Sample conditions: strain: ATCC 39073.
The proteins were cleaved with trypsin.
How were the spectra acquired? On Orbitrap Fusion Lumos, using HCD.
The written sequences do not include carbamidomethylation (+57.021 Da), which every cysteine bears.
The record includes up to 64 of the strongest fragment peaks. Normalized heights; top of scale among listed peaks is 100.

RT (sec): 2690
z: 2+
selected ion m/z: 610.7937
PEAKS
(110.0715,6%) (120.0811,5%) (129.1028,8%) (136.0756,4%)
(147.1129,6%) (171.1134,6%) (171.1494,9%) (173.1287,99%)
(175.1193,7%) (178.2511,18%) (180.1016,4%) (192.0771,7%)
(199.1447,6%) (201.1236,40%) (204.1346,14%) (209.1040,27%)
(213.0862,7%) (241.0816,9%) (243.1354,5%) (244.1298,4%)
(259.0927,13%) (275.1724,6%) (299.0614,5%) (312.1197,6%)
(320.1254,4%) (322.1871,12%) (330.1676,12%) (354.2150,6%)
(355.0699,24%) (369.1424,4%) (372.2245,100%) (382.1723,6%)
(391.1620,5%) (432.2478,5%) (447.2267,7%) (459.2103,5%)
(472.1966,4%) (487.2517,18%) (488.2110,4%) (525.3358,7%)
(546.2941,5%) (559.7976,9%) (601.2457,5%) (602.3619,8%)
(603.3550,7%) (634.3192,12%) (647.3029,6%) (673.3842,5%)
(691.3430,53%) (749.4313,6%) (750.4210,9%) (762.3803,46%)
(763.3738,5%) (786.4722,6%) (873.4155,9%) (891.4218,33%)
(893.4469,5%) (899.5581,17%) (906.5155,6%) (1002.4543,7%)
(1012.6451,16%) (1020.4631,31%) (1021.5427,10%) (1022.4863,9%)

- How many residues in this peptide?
  The peptide has 12 residues.

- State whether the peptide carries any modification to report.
  None.

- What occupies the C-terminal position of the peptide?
  It is lysine (K).

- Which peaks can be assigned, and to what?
  120.08 F immonium, 129.10 y1-H2O, 147.11 y1, 173.13 a2, 201.12 b2, 204.13 y2, 213.09 internal DP, 241.08 internal EE-H2O, 243.14 internal LE, 259.09 internal EE, 275.17 y3, 320.13 internal GFD, 330.17 b3, 354.22 y4-H2O, 372.22 y4, 391.16 internal AGFD, 459.21 b4, 487.25 y5, 634.32 y6, 691.34 y7, 762.38 y8, 873.42 y9-H2O, 891.42 y9, 1002.45 y10-H2O, 1020.46 y10

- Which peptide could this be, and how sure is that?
  SLEEAGFDPAGK (0.99)
Further peaks fit a co-eluting peptide: AHIIILQVGEK, charge 2, m/z 610.87; its peaks: 209.10 b2, 322.19 b3, 432.25 y4, 673.38 y6, 786.47 y7, 899.56 y8, 1012.65 y9